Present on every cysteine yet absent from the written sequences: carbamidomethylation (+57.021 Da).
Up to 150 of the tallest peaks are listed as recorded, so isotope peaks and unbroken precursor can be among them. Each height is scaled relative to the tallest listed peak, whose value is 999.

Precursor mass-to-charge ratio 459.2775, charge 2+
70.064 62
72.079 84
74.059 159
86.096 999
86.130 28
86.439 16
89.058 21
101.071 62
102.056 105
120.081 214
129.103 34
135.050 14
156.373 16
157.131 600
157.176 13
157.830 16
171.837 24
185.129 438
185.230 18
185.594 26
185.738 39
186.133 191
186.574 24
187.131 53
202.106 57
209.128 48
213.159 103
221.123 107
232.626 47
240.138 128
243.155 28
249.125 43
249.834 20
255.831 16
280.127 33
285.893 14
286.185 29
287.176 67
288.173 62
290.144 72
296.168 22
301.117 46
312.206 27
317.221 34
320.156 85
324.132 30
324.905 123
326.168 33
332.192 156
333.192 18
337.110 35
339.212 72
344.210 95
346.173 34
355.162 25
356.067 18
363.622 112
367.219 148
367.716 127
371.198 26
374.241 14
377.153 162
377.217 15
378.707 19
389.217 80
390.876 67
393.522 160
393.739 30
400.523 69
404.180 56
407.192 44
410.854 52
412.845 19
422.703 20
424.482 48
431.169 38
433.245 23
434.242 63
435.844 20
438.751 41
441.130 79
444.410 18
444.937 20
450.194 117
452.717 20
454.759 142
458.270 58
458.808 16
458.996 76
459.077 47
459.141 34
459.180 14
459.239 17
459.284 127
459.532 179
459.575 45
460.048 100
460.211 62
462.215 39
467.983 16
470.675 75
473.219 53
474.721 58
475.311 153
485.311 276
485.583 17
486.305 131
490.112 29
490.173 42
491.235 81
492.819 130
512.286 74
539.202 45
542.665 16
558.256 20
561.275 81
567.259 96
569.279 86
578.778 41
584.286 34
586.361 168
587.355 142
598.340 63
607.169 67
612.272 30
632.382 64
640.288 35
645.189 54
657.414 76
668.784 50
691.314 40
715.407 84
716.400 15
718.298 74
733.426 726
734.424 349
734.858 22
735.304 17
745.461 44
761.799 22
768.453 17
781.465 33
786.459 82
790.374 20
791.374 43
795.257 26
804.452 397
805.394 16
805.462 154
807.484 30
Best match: LAFTPAAVK, 95%
PTMs: none
Chemical formula: C44H72N10O11
Calculated mass: 916.5382 Da
Precursor error: +2.4 ppm
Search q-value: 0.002
Source protein: Halocyanin (hcp5, I3R3N3)
Location: 89-97
Protein's organism: Haloferax mediterranei
Termini: one end was not made by the enzyme
Order taken from the database: P5-A6, A7-K9
What each peak is:
70.064,imm(P)
72.079,imm(V)
74.059,imm(T)
86.096,imm(L/I)
120.081,imm(F)
129.103,y1-H2O
157.131,a2
185.129,b2
243.155,y5^2
249.125,internal-FT
317.221,y3
332.192,b3
333.192,b3 isotope
367.219,y7^2
433.245,b4
485.311,y5
512.286,b5-H2O
586.361,y6
715.407,y7-H2O
716.400,y7-NH3
733.426,y7
734.424,y7 isotope
786.459,y8-H2O
804.452,y8
805.462,y8 isotope

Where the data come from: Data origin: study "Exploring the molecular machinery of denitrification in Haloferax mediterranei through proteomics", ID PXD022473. Sample species: Haloferax mediterranei ATCC 33500. The sample: strain: R-4 (ATCC 33500); material: membrane fraction (detergent micelles); genotype: wild type; treatment: anaerobic with 50 mM nitrate (denitrifying); time: 6 days anaerobic incubation; medium: 20% salt water with 0.5% yeast extract; extract: Triton X-100 solubilised membrane proteins; method: reversed-phase peptide LC, positive ESI QTOF, Auto MS/MS. Digestion enzyme: trypsin. Ion dissociation was performed by CID.